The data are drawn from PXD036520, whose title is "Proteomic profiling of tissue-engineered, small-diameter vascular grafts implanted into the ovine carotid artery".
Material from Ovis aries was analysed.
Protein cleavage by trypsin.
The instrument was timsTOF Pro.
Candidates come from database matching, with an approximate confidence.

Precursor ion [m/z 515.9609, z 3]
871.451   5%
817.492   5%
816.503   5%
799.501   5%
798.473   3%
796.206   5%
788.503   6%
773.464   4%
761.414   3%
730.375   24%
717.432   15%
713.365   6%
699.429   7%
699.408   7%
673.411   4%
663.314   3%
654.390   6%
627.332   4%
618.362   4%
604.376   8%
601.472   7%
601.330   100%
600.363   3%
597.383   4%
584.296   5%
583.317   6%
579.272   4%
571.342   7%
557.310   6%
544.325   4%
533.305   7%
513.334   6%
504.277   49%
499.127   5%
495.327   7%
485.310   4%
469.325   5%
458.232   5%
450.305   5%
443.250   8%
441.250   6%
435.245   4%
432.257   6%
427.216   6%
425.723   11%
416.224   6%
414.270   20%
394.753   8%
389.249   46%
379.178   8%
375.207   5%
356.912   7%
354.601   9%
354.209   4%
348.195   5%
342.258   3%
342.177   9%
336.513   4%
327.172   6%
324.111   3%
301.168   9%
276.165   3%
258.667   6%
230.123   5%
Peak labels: 276.165: y2+ +TR | 389.249: y3+ +L | 504.277: y4+ +D | 601.330: y5+ +P | 301.168: y5++ | 730.375: y6+ +E | 414.270: b4+ | 513.334: b5+ +V | 717.432: b7+ +FG | 816.503: b8+ +V | 583.317: y5-H2O+ | 584.296: y5-NH3+ | 495.327: b5-H2O+ | 699.429: b7-H2O+ | 798.473: b8-H2O+ | 627.332: b12-NH3++ | 788.503: a8+ | 427.216: int. PDLT
Proposed peptides:
- ALKTVFGVEPDLTR [secure]
Modified residues: none | Formula: C70H116N18O21 | Theoretical neutral mass: 1544.8562 Da | Precursor mass error: +3.0 ppm | Explained intensity: 56% | Bonds covered: 8 of 13 | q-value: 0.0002 | Observed mass: 1544.861 Da